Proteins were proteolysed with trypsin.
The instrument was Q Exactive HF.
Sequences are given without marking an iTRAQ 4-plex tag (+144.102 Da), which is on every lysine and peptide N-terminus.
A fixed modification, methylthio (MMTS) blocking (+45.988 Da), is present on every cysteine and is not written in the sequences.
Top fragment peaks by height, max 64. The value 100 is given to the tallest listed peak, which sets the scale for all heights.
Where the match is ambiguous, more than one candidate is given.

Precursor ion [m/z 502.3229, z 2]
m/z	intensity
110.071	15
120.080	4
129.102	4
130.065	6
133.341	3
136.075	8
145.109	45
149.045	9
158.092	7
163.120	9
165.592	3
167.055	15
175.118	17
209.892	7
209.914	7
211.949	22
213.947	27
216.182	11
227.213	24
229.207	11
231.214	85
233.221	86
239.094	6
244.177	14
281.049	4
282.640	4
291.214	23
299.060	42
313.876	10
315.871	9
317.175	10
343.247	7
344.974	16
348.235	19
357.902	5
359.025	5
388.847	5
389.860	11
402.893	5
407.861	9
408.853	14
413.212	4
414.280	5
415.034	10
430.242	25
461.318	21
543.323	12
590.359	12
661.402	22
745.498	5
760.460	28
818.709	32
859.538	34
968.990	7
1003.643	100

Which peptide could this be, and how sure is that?
1. VVAELGK, very high

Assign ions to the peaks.
291.214 → y1
348.235 → y2
461.318 → y3
590.359 → y4
661.402 → y5
760.460 → y6
244.177 → b1
343.247 → b2
414.280 → b3
543.323 → b4
216.182 → a1
145.109 → tag ion